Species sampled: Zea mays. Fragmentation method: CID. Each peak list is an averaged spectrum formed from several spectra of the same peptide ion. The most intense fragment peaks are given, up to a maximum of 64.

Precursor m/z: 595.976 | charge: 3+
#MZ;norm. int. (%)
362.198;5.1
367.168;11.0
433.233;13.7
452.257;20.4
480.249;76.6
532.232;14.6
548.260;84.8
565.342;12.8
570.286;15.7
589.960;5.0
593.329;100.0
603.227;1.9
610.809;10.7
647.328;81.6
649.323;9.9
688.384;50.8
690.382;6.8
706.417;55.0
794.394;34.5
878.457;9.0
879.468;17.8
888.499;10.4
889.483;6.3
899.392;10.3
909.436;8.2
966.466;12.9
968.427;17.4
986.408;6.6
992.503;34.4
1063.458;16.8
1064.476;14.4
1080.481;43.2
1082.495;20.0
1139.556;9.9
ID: HTQLLINGN(+0.98)FVDAASGK
Confidence in the match: about even, 50%
Other contenders: HTQLLIN(+0.98)GNFVDAASGK (about even, 45%)
Annotated peaks (best match): y4 (362.20) | y5 (433.23) | y6 (548.26) | y7 (647.33) | y8 (794.39) | y11 (1080.48) | b3 (367.17) | b4 (480.25) | b5 (593.33) | b6 (706.42) | b9 (992.50) | b10 (1139.56) | b10^2 (570.29) | y11-NH3 (1063.46) | y11-NH3^2 (532.23) | b11-H2O^2 (610.81) | a4 (452.26) | a5 (565.34) | precursor-H2O^3 (589.96) | y11-NH3 isotope (1064.48)